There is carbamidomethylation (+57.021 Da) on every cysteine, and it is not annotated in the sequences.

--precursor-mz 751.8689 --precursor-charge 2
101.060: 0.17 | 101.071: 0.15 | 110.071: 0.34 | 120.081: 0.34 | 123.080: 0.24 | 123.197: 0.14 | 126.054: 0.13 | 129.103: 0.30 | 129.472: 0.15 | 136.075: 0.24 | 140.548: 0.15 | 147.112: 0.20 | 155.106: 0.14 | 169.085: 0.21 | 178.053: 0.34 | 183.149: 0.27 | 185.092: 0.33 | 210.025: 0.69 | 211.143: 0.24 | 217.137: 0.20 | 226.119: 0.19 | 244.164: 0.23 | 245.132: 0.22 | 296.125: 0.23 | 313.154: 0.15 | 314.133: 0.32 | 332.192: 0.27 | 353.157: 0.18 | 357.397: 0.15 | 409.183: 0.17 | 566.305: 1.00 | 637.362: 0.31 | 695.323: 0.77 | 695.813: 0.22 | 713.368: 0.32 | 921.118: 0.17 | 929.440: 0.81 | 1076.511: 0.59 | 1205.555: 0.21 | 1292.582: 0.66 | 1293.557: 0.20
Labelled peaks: 147.11 [y1+ +K]; 332.19 [y3+ +GQ]; 566.31 [y5+ +PH]; 713.37 [y6+ +F]; 929.44 [y8+ +SQ[Deamidated]]; 1076.51 [y9+ +F]; 1205.56 [y10+ +E]; 1292.58 [y11+ +S]; 695.32 [y12++ +P]; 211.14 [b2+ +LP]; 129.10 [y1-H2O+]; 183.15 [a2+]; 185.09 [internal PS]; 296.13 [internal PSE-H2O]; 314.13 [internal PSE]; 101.07 [Imm-Q]; 110.07 [Imm-H]; 120.08 [Imm-F]
ID: LPSEFSQ[Deamidated]FPHGQK (confident)
PTMs: deamidation on Q7 | Monoisotopic mass: 1501.7201 Da | Mass error: +2.1 ppm | Share of listed intensity explained: 60% | Bonds covered: 9 of 12 | From protein: Semenogelin-1 (SEMG1, P04279) | Residues: 32-44 | Species: Homo sapiens | Measured neutral mass: 1501.723 Da | Stretches of unproven order: S6-Q7, P9-H10, G11-Q12

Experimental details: Source species: Homo sapiens. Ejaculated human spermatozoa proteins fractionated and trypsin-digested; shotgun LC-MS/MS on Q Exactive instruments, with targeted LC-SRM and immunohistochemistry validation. Recorded for this sample: material: ejaculated spermatozoa. Peptides were produced with trypsin as the protease. Tandem mass spectra were obtained by HCD.